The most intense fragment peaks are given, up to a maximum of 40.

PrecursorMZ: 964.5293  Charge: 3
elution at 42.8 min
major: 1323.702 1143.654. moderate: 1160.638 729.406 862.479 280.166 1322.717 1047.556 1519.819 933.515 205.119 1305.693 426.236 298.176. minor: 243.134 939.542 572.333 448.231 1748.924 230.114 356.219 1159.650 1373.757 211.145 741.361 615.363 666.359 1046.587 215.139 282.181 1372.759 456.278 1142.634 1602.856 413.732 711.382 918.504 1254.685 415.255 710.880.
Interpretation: ELLLNPTHQ(+0.98)IYPVTQPLAPVHNPISV
Match probability: 0.75
Close rivals: ELLLN(+0.98)PTHQIYPVTQPLAPVHNPISV (0.20)
Too few site-determining ions to place the modification firmly.
Protein's organism: Homo sapiens
Fragment assignments, taking the likeliest candidate: {"1323.702": "b11", "1143.654": "y11", "1160.638": "b10", "862.479": "y8", "280.166": "internal PVT-H2O", "1047.556": "b9", "1519.819": "b13", "933.515": "y9", "205.119": "y2", "1305.693": "b11-H2O", "426.236": "internal LNPT", "298.176": "internal PVT", "243.134": "b2", "572.333": "y11++", "448.231": "internal PVHN", "1748.924": "b15", "230.114": "internal TQ", "356.219": "b3", "1373.757": "y13 13C", "211.145": "internal PL", "741.361": "internal PTHQ(+0.98)IY", "615.363": "internal PLAPVH", "666.359": "y6", "215.139": "a2", "282.181": "internal PLA", "1372.759": "y13", "1142.634": "b10-H2O", "1602.856": "b14-H2O", "711.382": "b12++ 13C", "918.504": "b8", "1254.685": "y12-NH3", "415.255": "y4", "710.880": "b12++"}

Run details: Sample source (organism): Homo sapiens. The study asks whether peptides from dietary cow's milk proteins pass into human breast milk. Breast milk from mothers drinking a cup of bovine milk daily was compared, in blinded assays, with milk from mothers on a strict dairy-free diet, using LC-MS/MS peptide identification alongside Western blot and ELISA. Breast milk peptide extracts analysed by HPLC-high resolution MS/MS on a Q Exactive instrument; peptides matched to bovine milk proteins. Experimental condition: material: breast milk. Fragmentation was carried out by HCD.